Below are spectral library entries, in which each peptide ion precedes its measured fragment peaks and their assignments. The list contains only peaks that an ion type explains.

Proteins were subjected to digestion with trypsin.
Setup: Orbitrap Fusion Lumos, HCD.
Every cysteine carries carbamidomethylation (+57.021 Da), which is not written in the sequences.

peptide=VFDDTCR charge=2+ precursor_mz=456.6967
120.080 69 imm. F
133.043 11 imm. C(cam)
175.119 27 y1
219.149 64 a2
335.145 10 y2
436.197 29 y3
551.224 29 y4
666.251 100 y5
813.317 56 y6
Est. probability: 99%

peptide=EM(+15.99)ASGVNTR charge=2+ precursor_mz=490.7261
175.119 32 y1
259.075 52 b2-H2O
330.112 32 b3-H2O
390.209 46 y3
546.300 86 y5
633.329 75 y6
704.367 100 y7
Est. probability: 99%

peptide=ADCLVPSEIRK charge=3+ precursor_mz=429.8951
129.102 7 y1-H2O
130.086 4 y1-NH3
133.043 13 imm. C(cam)
147.112 8 y1
157.097 2 int(PS-CO)
159.076 15 a2
185.092 3 int(PS)
185.164 9 int(LV-CO)
187.071 14 b2
213.159 2 int(LV)
246.126 30 int(CL-CO)
274.121 26 int(CL)
276.064 13 int(DC)
319.108 3 a3
347.101 16 b3
356.210 4 y6-H2O++
365.216 59 y6++
373.189 7 int(CLV)
389.148 12 int(DCL)
414.749 10 y7++
416.297 11 y3
460.184 4 b4
545.339 8 y4
551.307 3 y9++
583.318 4 int(PSEIR)
632.371 25 y5
711.413 5 y6-H2O
712.399 3 y6-NH3
729.423 100 y6
828.491 15 y7
941.573 4 y8
Est. probability: 99%

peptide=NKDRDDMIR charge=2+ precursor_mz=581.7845
175.118 48 y1
288.200 10 y2
403.202 37 y6++
419.242 40 y3
534.268 22 y4
573.270 100 precursor-NH3++
629.301 12 b5
744.323 42 b6
903.391 15 y7-NH3
Est. probability: 99%